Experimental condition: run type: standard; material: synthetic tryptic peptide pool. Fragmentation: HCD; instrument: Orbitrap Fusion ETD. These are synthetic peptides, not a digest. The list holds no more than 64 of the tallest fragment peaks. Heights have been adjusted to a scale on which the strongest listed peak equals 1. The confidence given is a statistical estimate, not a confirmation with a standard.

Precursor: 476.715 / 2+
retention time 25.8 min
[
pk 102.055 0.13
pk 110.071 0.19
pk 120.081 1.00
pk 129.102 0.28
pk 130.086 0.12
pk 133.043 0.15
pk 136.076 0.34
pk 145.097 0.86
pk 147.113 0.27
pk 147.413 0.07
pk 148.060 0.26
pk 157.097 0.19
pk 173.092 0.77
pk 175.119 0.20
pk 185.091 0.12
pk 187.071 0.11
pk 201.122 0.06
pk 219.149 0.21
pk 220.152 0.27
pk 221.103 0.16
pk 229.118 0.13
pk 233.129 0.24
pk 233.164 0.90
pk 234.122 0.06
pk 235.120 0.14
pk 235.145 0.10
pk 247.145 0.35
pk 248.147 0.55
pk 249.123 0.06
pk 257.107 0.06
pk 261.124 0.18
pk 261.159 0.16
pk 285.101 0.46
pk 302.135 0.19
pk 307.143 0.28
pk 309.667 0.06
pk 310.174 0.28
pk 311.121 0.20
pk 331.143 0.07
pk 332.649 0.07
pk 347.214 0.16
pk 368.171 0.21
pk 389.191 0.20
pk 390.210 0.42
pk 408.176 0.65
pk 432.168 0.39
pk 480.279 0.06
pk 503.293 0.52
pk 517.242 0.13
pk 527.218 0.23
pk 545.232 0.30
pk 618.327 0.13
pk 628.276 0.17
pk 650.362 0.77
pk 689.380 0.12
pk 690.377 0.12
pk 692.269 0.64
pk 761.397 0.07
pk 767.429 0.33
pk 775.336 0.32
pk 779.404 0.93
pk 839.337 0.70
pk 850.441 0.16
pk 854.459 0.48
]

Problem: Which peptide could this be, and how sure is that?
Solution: LFM[Oxidation]HPYE [99%]

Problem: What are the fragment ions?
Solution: 102.06 -> immonium E, 110.07 -> immonium H, 120.08 -> immonium F, 136.08 -> immonium Y, 148.06 -> y1, 233.16 -> a2, 261.16 -> b2, 311.12 -> y2, 408.18 -> y3, 432.17 -> internal FM[Oxidation]H, 527.22 -> y4-H2O, 545.23 -> y4, 628.28 -> y5-CH4SO, 692.27 -> y5, 775.34 -> y6-CH4SO, 839.34 -> y6

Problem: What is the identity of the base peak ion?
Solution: The peak at m/z 120.081 belongs to immonium F, i.e. the immonium ion of phenylalanine.

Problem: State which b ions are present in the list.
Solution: b2.

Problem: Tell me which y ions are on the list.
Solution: y1, y2, y3, y4, y5 and y6.

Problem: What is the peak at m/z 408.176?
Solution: At m/z 408.176 the ion is y3, which denotes the last 3 residues (PYE), charge 1+.